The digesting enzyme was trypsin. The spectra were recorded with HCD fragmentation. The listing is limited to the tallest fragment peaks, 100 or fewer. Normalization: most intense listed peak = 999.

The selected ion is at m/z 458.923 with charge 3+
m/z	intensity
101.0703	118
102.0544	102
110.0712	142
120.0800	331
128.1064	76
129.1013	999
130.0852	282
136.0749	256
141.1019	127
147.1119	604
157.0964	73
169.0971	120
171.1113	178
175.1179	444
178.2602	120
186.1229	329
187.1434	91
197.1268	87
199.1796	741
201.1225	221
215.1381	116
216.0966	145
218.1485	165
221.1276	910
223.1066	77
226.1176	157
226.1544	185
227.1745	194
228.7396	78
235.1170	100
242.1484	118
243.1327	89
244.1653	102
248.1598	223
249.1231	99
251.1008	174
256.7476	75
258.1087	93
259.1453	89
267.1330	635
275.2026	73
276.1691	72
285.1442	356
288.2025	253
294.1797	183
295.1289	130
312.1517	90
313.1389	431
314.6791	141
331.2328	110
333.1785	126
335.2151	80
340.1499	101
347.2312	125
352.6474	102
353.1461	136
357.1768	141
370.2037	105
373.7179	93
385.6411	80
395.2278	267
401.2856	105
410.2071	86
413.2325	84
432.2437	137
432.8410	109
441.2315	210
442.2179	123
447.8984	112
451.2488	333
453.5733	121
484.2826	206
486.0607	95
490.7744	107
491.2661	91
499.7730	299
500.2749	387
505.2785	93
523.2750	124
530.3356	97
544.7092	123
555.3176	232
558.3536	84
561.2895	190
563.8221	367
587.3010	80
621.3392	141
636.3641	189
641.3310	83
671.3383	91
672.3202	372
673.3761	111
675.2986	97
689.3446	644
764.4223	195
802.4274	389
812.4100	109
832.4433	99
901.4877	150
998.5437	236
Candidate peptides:
1) TFKPHQLQTFK 0.99
Formula: C65H99N17O16 | Matched intensity: 34% | Backbone bonds with an ion: 8 of 10 | Precursor neutral mass: 1373.747 Da
Marked peaks:
  101.0703 immonium Q
  110.0712 immonium H
  120.0800 immonium F
  129.1013 y1-18
  130.0852 y1-17
  147.1119 y1
  221.1276 a2
  249.1231 b2
  276.1691 y2-18
  294.1797 y2
  370.2037 b6^2+
  373.7179 y6-18^2+
  395.2278 y3
  451.2488 y7^2+
  490.7744 b8^2+
  491.2661 y8-17^2+
  499.7730 y8^2+
  505.2785 y4-18
  555.3176 y9-17^2+
  563.8221 y9^2+
  636.3641 y5
  764.4223 y6
  901.4877 y7
  998.5437 y8